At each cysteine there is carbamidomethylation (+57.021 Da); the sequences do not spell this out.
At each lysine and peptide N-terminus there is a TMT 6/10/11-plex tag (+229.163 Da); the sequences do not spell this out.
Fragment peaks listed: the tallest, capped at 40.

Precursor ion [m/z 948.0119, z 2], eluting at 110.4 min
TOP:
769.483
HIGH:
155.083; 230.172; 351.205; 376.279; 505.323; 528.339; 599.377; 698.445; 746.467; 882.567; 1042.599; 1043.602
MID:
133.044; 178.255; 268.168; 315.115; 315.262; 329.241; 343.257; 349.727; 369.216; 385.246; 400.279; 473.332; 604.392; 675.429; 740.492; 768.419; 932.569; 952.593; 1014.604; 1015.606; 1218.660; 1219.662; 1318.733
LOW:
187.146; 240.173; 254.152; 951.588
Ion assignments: y_1 +K (376.279), y_2 +P (473.332), b_1 +L (343.257), b_4 +FYD (768.419), a_1 (315.262), tag ion (230.172)
Suggested sequence: LFYDYFENTPK
Estimated confidence: very likely
Modified residues: only the fixed ones
Elemental formula: C86[13C]8H133N15[15N]2O24
Calculated mass: 1893.9918 Da
Cleavages seen: 4 of 10
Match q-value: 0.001
From protein: Uncharacterized protein (Dhaf_3807, B8FRR3)
Residues: 198-208
Species: Desulfitobacterium hafniense
Stretches of unproven order: F2-D4, Y5-T9

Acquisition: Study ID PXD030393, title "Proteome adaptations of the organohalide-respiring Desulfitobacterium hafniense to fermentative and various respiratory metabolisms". Species of origin: Desulfitobacterium hafniense DCB-2. Recorded for this sample: strain: DCB-2; material: cells; extract: OFF-Gel peptide fraction; fraction: 02. Digestion was done with trypsin. Fragmentation: HCD; instrument: Orbitrap Fusion Lumos.